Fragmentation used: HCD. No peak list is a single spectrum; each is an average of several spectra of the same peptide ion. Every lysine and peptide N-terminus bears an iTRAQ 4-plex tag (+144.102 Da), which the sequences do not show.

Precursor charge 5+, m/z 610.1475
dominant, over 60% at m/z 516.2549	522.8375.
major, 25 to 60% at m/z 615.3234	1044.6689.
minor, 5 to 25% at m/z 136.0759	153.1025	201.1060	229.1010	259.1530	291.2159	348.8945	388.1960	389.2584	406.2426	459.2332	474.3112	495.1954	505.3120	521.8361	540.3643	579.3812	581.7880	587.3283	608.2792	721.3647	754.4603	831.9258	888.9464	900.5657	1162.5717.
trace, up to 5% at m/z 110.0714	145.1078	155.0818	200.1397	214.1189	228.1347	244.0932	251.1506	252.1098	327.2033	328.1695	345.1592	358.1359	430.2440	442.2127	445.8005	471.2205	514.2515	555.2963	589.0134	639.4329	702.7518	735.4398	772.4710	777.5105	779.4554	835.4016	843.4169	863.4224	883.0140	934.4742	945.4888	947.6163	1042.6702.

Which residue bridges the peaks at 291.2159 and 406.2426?
A gap of 115.0267 fits aspartate (D), residue mass 115.0269.

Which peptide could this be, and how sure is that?
NEAGVPMVNLLHNENIIPGIKVDK
Certainty: firm, 99%
Lower-ranked matches: none

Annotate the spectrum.
110.0714 imm. H | 145.1078 whole tag | 155.0818 internal-PG | 200.1397 internal-NL-CO | 201.1060 internal-PM-CO | 214.1189 internal-VN | 228.1347 internal-NL | 229.1010 internal-PM | 244.0932 internal-NE | 251.1506 internal-LH | 252.1098 internal-HN | 259.1530 b1 | 291.2159 y1 | 327.2033 internal-VNL | 328.1695 internal-VPM | 345.1592 internal-MVN | 348.8945 y7+++ | 358.1359 internal-NEN | 388.1960 b2 | 389.2584 y4++ | 406.2426 y2 | 442.2127 internal-PMVN | 445.8005 y5++ | 459.2332 b3 | 471.2205 internal-NENI | 474.3112 y6++ | 495.1954 internal-HNEN | 505.3120 y3 | 516.2549 b4 | 522.8375 y7++ | 540.3643 internal-PGIK | 555.2963 internal-PMVNL | 579.3812 y8++ | 587.3283 a5 | 589.0134 y13+++ | 615.3234 b5 | 639.4329 internal-PGIKV | 735.4398 y17+++ | 754.4603 internal-PGIKVD | 777.5105 y4 | 831.9258 b14++ | 843.4169 b7 | 883.0140 y13++ | 888.9464 b15++ | 945.4888 b16++ | 947.6163 y6 | 1044.6689 y7

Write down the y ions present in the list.
y1, y2, y3, y4, y5, y6, y7, y8, y13 and y17.

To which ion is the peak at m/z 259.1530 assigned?
m/z 259.1530, ion b1, the first residue (N), charge 1+.

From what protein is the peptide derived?
Fructose-bisphosphate aldolase (FBPA, Q7KQL9), residues 93 to 116.

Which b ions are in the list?
b1, b2, b3, b4, b5, b7, b14, b15 and b16.